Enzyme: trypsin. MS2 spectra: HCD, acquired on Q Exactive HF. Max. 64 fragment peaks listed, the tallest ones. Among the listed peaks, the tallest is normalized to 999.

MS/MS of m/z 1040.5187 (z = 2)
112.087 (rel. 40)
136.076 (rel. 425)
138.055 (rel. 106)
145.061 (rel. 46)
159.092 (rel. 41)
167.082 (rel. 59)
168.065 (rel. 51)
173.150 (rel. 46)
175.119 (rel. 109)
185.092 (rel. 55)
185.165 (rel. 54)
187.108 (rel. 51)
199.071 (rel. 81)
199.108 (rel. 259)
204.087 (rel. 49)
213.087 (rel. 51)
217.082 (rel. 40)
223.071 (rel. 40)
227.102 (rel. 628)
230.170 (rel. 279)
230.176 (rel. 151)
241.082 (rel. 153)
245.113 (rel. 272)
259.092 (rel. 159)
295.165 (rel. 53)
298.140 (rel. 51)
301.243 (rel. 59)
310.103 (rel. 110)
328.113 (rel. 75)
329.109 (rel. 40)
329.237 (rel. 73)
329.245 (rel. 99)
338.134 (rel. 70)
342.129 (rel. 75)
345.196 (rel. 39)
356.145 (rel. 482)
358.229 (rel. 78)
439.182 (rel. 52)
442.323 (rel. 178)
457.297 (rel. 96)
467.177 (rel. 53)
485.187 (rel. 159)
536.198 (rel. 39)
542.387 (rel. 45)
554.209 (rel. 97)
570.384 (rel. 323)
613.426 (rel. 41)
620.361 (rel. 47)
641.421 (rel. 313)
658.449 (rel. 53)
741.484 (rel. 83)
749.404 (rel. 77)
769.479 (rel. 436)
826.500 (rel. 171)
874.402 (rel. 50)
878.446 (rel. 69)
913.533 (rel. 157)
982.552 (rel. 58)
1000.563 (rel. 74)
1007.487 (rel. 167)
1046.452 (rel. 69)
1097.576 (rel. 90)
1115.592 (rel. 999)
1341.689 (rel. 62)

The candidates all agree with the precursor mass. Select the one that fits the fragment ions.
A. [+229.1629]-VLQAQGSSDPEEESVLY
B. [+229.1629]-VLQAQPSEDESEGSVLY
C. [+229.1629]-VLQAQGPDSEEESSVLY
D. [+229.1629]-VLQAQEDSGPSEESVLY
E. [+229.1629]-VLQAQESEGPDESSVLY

A, [+229.1629]-VLQAQGSSDPEEESVLY.

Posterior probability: 0.99
Assigned peaks: immonium Y = 136.076 | internal GS = 145.061 | internal DP-CO = 185.092 | internal SV = 187.108 | internal ES-H2O = 199.071 | internal PE-CO = 199.108 | internal DP = 213.087 | internal ES = 217.082 | internal PE = 227.102 | intact tag = 230.170 | internal EE-H2O = 241.082 | internal EE = 259.092 | y2 = 295.165 | a1 = 301.243 | b1 = 329.237 | internal PEE-H2O = 338.134 | internal DPE = 342.129 | internal PEE = 356.145 | b2 = 442.323 | internal PEEE = 485.187 | a3 = 542.387 | b3 = 570.384 | a4 = 613.426 | b4 = 641.421 | a5 = 741.484 | b5 = 769.479 | b6 = 826.500 | b7 = 913.533 | b8-H2O = 982.552 | b8 = 1000.563 | b9-H2O = 1097.576 | b9 = 1115.592 | b11 = 1341.689